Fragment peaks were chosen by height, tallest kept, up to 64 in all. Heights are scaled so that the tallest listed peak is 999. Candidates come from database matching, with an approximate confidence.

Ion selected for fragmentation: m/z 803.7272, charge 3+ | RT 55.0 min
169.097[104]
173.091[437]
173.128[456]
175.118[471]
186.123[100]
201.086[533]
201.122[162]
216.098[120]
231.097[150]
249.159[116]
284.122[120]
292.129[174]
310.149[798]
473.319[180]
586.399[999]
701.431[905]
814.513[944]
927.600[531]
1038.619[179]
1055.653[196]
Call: AETEC[Carbamidomethyl]QNTEYQQLLDIK[Carbamidomethyl]IR
Estimated confidence: about even, 40%
Neutral mass: 2408.160 Da
Assignments: 586.399 y4 | 814.513 y6 | 701.431 y5 | 201.086 b2 | 927.600 y7 | 175.118 y1 | 173.091 a2 | 1055.653 y8 | 473.319 y3 | 1038.619 y8-NH3 | 292.129 internal YQ | 231.097 internal ET | 216.098 internal NT | 284.122 b3-H2O

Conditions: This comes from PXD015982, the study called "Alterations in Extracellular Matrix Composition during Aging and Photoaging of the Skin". Material from Homo sapiens was analysed. Sample details: material: skin, forearm (sun-exposed). Enzymatic digestion was performed using trypsin. Data acquired on LTQ Orbitrap Velos.